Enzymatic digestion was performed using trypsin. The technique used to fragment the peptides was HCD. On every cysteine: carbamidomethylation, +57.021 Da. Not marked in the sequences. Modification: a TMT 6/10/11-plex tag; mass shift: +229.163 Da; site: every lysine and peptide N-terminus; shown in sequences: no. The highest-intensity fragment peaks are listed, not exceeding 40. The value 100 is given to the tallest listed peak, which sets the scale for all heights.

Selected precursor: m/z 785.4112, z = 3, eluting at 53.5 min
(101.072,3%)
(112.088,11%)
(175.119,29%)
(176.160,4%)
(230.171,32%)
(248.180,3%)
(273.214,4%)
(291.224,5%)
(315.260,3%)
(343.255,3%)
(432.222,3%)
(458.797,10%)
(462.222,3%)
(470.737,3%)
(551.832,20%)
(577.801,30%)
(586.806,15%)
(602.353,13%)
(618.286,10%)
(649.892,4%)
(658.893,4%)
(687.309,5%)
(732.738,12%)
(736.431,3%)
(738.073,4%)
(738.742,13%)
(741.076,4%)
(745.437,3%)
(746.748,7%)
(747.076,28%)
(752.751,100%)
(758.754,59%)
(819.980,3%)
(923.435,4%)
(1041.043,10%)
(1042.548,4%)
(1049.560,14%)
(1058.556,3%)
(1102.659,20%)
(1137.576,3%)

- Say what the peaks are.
  175.119: y1 +R
432.222: y3 +QE
618.286: y5 +GE
343.255: b1 +L
458.797: b4++ +KSE
1102.659: b6 +AD
551.832: b6++
602.353: b7++ +T
658.893: b8++ +L
687.309: y6-H3PO4
470.737: y8-H3PO4++
577.801: y10-H3PO4++
649.892: b8-H2O++
819.980: b11-H3PO4++
315.260: a1
752.751: parent-H3PO4+++
101.072: imm(Q)
112.088: imm(R-NH3)
230.171: cleaved tag

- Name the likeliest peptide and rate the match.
  #1 LKSEADTLPRS[+79.9663]GEQER (confidence 99%)

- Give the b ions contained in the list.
  b1, b4, b6, b7 and b8.

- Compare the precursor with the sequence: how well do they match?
  The error is +3.1 ppm relative to the theoretical m/z of 785.4088.

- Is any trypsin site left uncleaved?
  2 left uncut: after K2 and R10.

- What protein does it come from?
  Hepatic and glial cell adhesion molecule (Hepacam, Q640R3), residues 291 to 306.